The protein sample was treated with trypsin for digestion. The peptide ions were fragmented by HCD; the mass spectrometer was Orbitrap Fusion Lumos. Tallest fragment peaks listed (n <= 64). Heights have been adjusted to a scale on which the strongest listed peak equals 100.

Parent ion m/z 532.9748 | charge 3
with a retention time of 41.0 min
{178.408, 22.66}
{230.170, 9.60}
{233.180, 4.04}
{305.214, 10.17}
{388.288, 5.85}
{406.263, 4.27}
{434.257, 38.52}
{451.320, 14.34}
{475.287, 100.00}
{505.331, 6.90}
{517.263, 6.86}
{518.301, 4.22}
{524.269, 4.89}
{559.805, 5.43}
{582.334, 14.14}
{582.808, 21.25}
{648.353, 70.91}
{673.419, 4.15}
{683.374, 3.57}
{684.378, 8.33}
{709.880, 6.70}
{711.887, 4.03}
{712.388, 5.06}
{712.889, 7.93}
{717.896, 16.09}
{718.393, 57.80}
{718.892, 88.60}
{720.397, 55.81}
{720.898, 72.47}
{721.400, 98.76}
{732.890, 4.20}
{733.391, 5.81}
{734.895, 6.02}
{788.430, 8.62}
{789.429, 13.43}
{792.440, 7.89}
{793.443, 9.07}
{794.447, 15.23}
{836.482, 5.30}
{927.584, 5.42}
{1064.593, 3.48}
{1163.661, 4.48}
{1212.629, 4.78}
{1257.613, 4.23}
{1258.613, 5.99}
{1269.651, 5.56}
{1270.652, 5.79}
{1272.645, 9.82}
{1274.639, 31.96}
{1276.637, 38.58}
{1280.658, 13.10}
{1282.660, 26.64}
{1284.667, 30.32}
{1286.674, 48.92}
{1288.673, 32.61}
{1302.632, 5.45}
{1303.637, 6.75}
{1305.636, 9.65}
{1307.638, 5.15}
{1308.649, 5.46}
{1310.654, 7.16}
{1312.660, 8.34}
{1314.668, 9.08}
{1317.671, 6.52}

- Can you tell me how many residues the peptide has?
  Its length is 9 residues.

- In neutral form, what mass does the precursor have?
  With 1.00728 as the proton mass, (m/z − 1.00728) × 3 = 1595.903 Da.

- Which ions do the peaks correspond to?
  305.214  intact tag
451.320  y1
475.287  y6^2
505.331  a2
648.353  b3
836.482  y5
1064.593  y7

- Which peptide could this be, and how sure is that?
  [+304.2071]-IDDIDGNVK[+304.2071]
Posterior probability: 0.90

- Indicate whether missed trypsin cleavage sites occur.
  None were missed.